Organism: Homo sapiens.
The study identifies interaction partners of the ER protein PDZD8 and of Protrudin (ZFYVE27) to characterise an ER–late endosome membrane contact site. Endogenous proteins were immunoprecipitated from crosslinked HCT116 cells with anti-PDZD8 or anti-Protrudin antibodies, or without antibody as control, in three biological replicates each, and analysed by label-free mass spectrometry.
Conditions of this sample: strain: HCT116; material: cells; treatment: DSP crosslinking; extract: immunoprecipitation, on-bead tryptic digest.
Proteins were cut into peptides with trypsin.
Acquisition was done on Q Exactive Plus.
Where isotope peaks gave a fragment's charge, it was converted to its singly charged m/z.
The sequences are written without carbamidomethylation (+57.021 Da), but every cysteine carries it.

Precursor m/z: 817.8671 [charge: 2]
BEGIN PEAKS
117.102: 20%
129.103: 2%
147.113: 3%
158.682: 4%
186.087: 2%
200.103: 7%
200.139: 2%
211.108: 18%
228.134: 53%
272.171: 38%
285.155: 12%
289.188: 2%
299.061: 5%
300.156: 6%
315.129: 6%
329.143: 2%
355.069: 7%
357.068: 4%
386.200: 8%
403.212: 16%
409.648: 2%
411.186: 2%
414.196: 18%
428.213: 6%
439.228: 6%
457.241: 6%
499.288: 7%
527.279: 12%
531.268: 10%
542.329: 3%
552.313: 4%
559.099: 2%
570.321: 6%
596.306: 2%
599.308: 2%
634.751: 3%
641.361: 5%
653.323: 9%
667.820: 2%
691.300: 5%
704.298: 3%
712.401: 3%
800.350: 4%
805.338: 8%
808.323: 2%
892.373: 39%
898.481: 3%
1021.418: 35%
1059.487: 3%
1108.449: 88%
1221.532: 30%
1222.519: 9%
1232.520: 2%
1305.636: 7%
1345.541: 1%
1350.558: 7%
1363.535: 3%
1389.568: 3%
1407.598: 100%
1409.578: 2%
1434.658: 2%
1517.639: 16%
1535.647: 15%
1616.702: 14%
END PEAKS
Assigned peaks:
ion	m/z
y2 +PR	272.171
y3 +M	403.212
y5 +GA	531.268
y6 +C	691.300
y7 +N	805.338
y8 +S	892.373
y9 +E	1021.418
y10 +S	1108.449
y11 +L	1221.532
y12 +E	1350.558
y13 +G	1407.598
y13^2+	704.298
y14 +Q	1535.647
b2 +VQ	228.134
b3 +G	285.155
b4 +E	414.196
b5 +L	527.279
b12	1232.520
b13 +M	1363.535
y13-H2O	1389.568
y14-H2O	1517.639
b2-NH3	211.108
b6-H2O	596.306
b13-H2O	1345.541
a2	200.139
a4	386.200
a5	499.288
internal QG	186.087
internal GEL	300.156
internal QGE	315.129
internal QGEL	428.213
Match: VQGELSESNCGAMPR (99%)
PTMs: only the fixed ones; Elemental formula: C64H107N21O25S2; Monoisotopic mass: 1633.7188 Da; Mass error: +0.5 ppm; Intensity explained: 79%; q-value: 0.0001; Protein match: Contactin-associated protein 1 (CNTNAP1, P78357); Organism: Homo sapiens